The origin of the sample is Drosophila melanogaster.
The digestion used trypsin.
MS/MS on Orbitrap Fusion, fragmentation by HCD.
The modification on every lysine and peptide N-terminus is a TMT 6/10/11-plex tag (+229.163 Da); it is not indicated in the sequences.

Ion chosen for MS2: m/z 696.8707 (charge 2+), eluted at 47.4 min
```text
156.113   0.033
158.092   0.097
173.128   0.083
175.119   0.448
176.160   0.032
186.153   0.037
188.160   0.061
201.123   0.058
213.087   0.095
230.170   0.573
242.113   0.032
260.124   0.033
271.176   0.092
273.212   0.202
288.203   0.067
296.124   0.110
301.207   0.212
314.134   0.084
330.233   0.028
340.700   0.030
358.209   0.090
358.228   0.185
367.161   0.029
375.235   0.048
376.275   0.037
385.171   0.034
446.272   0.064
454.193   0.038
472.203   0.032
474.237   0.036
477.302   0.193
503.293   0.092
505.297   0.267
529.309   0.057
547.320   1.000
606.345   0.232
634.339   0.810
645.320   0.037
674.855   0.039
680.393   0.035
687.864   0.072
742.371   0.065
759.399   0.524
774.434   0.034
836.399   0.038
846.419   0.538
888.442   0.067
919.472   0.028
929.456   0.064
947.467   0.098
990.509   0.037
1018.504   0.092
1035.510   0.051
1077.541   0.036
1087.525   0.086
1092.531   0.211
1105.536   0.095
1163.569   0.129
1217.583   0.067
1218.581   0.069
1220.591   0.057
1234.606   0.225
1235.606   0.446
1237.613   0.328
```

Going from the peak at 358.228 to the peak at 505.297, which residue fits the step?
The gap equals 147.069 and corresponds to phenylalanine (F), which has a residue mass of 147.068.

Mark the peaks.
y(1)-NH3 (158.092), internal SL-CO (173.128), y(1) (175.119), internal SL (201.123), internal PD (213.087), cleaved tag (230.170), internal TAS-H2O (242.113), internal TAS (260.124), y(2)-NH3 (271.176), a(1) (273.212), y(2) (288.203), internal PDT-H2O (296.124), b(1) (301.207), internal PDT (314.134), a(2) (330.233), y(3)-NH3 (358.209), b(2) (358.228), y(3) (375.235), internal PDTA (385.171), y(4) (446.272), internal PDTAS (472.203), a(3) (477.302), b(3) (505.297), y(5)-H2O (529.309), y(5) (547.320), a(4) (606.345), b(4) (634.339), y(6)-NH3 (645.320), prec-H2O++ (687.864), y(7)-NH3 (742.371), y(7) (759.399), b(6) (846.419), y(8) (888.442), a(7) (919.472), b(7)-H2O (929.456), b(7) (947.467), a(8) (990.509), b(8) (1018.504), y(9) (1035.510), a(9) (1077.541), b(9)-H2O (1087.525), y(10) (1092.531), b(9) (1105.536)

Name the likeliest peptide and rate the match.
AGFEPDTASLR - confident, 99%

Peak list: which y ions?
y1, y2, y3, y4, y5, y7, y8, y9 and y10.